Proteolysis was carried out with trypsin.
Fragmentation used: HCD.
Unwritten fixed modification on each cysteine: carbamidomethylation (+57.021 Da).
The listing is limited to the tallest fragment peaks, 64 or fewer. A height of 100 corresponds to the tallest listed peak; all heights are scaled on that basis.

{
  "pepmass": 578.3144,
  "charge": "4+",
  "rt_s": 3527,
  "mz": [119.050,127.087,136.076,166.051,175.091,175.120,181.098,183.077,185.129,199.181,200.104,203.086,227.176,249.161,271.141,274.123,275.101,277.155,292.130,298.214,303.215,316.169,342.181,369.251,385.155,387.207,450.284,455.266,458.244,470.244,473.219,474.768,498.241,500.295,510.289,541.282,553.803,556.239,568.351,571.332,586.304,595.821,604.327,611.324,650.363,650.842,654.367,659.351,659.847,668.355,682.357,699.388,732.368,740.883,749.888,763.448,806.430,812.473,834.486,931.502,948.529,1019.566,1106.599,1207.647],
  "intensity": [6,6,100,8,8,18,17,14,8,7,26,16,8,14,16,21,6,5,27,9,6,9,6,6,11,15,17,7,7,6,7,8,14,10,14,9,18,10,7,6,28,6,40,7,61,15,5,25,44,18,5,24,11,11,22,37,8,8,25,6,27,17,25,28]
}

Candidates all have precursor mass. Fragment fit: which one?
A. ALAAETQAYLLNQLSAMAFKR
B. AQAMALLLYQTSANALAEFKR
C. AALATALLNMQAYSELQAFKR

The answer is B, AQAMALLLYQTSANALAEFKR.

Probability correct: 99%
Annotated peaks:
y1	175.120
y2	303.215
y3	450.284
y5	650.363
y6	763.448
y7	834.486
y8	948.529
y8 2+	474.768
y9	1019.566
y9 2+	510.289
y10	1106.599
y10 2+	553.803
y11	1207.647
y11 2+	604.327
y12 2+	668.355
y13 2+	749.888
y14 2+	806.430
b2	200.104
b3	271.141
b5	473.219
b6	586.304
b7	699.388
b8	812.473
y8-NH3	931.502
y12-H2O 2+	659.351
y12-NH3 2+	659.847
y13-H2O 2+	740.883
b2-NH3	183.077
b4-NH3	385.155
b7-NH3	682.357
AM-CO internal	175.091
AL internal	185.129
LL-CO internal	199.181
AM internal	203.086
LL internal	227.176
LY-CO internal	249.161
AMA internal	274.123
LY internal	277.155
YQ internal	292.130
ALL internal	298.214
MAL internal	316.169
AMAL internal	387.207
imm Y	136.076